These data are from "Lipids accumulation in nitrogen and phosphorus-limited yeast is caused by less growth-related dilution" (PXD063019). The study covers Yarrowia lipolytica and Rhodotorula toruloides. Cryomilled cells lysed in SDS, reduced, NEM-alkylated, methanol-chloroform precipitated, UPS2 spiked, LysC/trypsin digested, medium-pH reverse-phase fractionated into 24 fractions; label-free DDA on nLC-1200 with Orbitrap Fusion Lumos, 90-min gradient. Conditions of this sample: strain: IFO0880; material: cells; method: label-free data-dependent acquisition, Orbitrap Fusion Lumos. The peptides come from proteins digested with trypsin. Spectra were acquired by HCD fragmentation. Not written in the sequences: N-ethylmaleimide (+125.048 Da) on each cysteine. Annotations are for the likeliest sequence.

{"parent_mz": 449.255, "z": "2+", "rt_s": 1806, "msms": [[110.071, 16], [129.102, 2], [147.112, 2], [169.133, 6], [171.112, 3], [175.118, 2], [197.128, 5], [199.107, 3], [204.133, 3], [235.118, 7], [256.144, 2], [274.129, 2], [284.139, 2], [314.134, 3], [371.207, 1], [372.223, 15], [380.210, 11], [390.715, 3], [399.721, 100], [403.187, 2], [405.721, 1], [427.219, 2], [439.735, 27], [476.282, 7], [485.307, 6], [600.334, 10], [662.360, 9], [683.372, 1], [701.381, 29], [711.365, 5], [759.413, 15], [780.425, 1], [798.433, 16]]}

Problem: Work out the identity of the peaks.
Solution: 147.112 (y(1)), 204.133 (y(2)), 372.223 (y(4)), 485.307 (y(5)), 600.334 (y(6)), 701.381 (y(7)), 798.433 (y(8)), 399.721 (y(8)^2+), 197.128 (b(2)), 129.102 (y(1)-H2O), 683.372 (y(7)-H2O), 780.425 (y(8)-H2O), 390.715 (y(8)-H2O^2+), 169.133 (a(2)), 171.112 (int(PT-CO)), 199.107 (int(PT)), 314.134 (int(PTD)), 427.219 (int(PTDL))

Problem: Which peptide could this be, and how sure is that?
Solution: VPTDLPAGK 99%

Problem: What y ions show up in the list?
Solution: y1, y2, y4, y5, y6, y7 and y8.

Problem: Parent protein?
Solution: RHTO0S08e05006g1_1 (RHTO0S_08e05006g, A0A061B1N5, Rhodotorula toruloides), residues 158 to 166; it is shared, with other genes numbering 2.

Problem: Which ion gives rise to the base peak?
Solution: The ion y(8)^2+ gives the peak at m/z 399.721; it corresponds to the last 8 residues (PTDLPAGK), charge 2+.